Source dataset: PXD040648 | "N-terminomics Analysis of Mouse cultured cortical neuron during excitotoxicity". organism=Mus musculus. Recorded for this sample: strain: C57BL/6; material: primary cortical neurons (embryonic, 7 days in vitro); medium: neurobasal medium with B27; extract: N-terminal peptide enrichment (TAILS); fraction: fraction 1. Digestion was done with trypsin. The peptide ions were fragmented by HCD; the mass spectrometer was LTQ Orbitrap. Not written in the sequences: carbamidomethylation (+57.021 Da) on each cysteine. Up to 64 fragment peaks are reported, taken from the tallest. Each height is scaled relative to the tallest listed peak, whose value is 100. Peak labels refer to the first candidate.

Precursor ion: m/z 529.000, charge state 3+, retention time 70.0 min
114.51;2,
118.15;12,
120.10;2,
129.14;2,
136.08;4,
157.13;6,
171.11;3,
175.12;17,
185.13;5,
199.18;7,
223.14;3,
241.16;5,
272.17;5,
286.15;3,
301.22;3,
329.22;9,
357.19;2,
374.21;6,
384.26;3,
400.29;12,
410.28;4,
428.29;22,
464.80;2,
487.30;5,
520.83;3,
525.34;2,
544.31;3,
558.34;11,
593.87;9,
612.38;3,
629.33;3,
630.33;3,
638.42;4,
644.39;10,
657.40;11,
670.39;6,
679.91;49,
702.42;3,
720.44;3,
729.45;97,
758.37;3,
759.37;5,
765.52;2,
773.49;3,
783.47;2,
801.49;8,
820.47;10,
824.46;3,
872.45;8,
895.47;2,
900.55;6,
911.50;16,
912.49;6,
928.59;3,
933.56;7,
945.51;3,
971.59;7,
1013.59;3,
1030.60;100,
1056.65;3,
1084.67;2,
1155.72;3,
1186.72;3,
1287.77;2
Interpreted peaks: 136.08 -> imm Y, 175.12 -> y1, 286.15 -> y2-NH3, 357.19 -> y3-NH3, 374.21 -> y3, 464.80 -> b8^2+, 487.30 -> y4, 544.31 -> internal PLYVA, 558.34 -> y5, 593.87 -> y10^2+, 644.39 -> y11^2+, 657.40 -> y6, 765.52 -> b7, 820.47 -> y7, 928.59 -> b8, 933.56 -> y8, 1030.60 -> y9, 1186.72 -> y10, 1287.77 -> y11
Sequence: (me2)-IVGTK(me2)PLYVALAQR (confidence 0.90)
Explained intensity: 37%
Cleavages seen: 10 of 13
Species: Mus musculus
Neutral mass: 1583.978 Da
Order not shown by the fragments: I1-G3, A12-Q13